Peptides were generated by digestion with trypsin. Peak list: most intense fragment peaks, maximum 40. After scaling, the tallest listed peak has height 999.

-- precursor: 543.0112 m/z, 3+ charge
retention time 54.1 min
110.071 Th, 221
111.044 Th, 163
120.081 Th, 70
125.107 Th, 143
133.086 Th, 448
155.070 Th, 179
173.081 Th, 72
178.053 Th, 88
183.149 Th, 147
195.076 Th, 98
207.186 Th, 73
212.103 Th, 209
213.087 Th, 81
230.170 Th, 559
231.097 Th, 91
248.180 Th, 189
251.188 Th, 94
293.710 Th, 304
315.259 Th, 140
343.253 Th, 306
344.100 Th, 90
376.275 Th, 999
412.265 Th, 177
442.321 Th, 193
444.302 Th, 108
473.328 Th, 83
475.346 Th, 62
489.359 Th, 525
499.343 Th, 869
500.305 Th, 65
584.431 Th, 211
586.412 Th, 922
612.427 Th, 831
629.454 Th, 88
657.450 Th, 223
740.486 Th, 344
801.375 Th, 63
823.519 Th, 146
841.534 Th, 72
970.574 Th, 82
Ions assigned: 376.275 = y1 | 489.359 = y2 | 586.412 = y3 | 293.710 = y3^2 | 657.450 = y4 | 343.253 = b1 | 442.321 = b2 | 499.343 = b3 | 612.427 = b4 | 740.486 = b5 | 841.534 = b6 | 970.574 = b7 | 823.519 = b6-18 | 315.259 = a1 | 584.431 = a4 | 213.087 = TE-18 internal | 231.097 = TE internal | 230.170 = whole tag
Assignment: (+229.16)-IVGLQTEAPLK(+229.16)
Estimated confidence: secure, 99%
Could also be: none close
Modifications: a TMT 6/10/11-plex tag on the N-terminus and a TMT 6/10/11-plex tag on K11
Formula: C69[13C]8H133N15[15N]2O20
Calculated mass: 1626.0122 Da
Bonds covered: 10 of 10
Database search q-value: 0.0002
Order not shown by the fragments: none